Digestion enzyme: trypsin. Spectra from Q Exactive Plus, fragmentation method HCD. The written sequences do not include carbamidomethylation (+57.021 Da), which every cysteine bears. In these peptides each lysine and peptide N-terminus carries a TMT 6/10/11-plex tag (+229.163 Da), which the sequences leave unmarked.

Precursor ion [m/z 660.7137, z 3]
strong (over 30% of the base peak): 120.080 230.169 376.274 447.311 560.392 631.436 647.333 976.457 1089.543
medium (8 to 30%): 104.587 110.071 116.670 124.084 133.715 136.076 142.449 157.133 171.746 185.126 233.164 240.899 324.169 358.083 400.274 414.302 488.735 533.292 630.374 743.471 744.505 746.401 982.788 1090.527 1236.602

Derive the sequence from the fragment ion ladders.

In neutral form, the 3+ precursor at m/z 660.7137 has a mass of 1979.119 Da.

In the y series, reading runs from the C-terminus and begins at water plus a proton (19.018):
y1 376.274: +357.256 = K(+229.16)
y2 447.311: +71.037 = A
y3 560.392: +113.081 = L/I
y4 631.436: +71.044 = A
y5 744.505: +113.069 = L/I
Beyond the last y ion, up to the whole peptide (MH+): 1235.62 = an unassigned stretch

b series, N-terminal residue first, counted from a proton (1.007):
b? 533.292: +532.285 = possibly M(+15.99) + R, after taking off the terminal +229.16 (order not shown)
b? 647.333: +114.041 = N
b? 746.401: +99.068 = V
b? 976.457: +230.056 = perhaps D + D
b? 1089.543: +113.086 = L/I
b? 1236.602: +147.059 = F

These singly charged ions give only part of the sequence: <gap 532.285>NV<gap 230.056>LFLALAK. I and L are not distinguished.

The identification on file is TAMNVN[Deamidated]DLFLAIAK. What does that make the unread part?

- [TMT6plex]-TAM: calculated 532.288, observed 532.285
- N[Deamidated]D: calculated 230.054, observed 230.056
Calculated mass 1979.117 Da; observed 1979.119 Da.

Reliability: 95%
Interpreted peaks:
120.080 F immonium
157.133 internal LA-CO
185.126 internal LA
230.169 tag ion
376.274 y1
447.311 y2
533.292 b3
560.392 y3
631.436 y4
647.333 b4
744.505 y5
746.401 b5
976.457 b7
1089.543 b8
1236.602 b9